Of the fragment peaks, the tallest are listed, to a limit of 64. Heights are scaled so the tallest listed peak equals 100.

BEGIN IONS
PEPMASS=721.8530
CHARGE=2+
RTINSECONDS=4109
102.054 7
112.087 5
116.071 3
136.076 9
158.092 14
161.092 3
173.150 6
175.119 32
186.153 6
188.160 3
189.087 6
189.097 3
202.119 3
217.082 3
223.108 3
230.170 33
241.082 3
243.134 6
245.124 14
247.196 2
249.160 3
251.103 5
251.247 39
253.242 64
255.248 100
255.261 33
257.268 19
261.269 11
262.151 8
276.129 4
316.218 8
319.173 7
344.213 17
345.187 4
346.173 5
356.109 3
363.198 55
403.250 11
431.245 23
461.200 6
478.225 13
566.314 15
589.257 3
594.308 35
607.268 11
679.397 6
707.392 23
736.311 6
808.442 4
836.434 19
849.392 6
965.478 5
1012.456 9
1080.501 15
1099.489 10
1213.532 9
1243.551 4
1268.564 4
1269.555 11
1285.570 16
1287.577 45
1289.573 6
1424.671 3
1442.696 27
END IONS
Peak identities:
y1: 175.119
y2: 262.151
y3: 363.198
y4: 478.225
y5: 607.268
y6: 736.311
y7: 849.392
y8: 1012.456
y9: 1099.489
b1: 344.213
b2: 431.245
b3: 594.308
b4: 707.392
b5: 836.434
b6: 965.478
b7: 1080.501
y1-NH3: 158.092
y2-NH3: 245.124
y3-H2O: 345.187
y3-NH3: 346.173
y4-NH3: 461.200
y5-H2O: 589.257
a1: 316.218
a2: 403.250
a3: 566.314
a4: 679.397
a5: 808.442
p: 1442.696
int(TS-CO): 161.092
int(TS): 189.087
int(DT): 217.082
int(SY-CO): 223.108
int(LE): 243.134
int(SY): 251.103
immonium E: 102.054
immonium R-NH3: 112.087
immonium Y: 136.076
intact tag: 230.170
Leading candidate: (+229.16)-NSYLEEDTSR
Probability correct: 99%
Modified residues: a TMT 6/10/11-plex tag on the N-terminus; Molecular formula: C57[13C]4H96N15[15N]O24; Precursor error: +1.8 ppm; Source protein: Phenylalanine-4-hydroxylase (A0A3Q2D4E9); Protein's organism: Cyprinodon variegatus; Stretches of unproven order: none

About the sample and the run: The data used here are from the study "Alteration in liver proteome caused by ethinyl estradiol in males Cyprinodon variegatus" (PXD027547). The sample was sourced from Cyprinodon variegatus. The sample: run type: fraction series; material: liver; sex: male; TMT mix: 5 ethinyl estradiol 100 ng/L pools and 5 solvent control (DMSO) pools; time: 7 days exposure. Cleavage enzyme: trypsin. Instrument = LTQ Orbitrap Elite.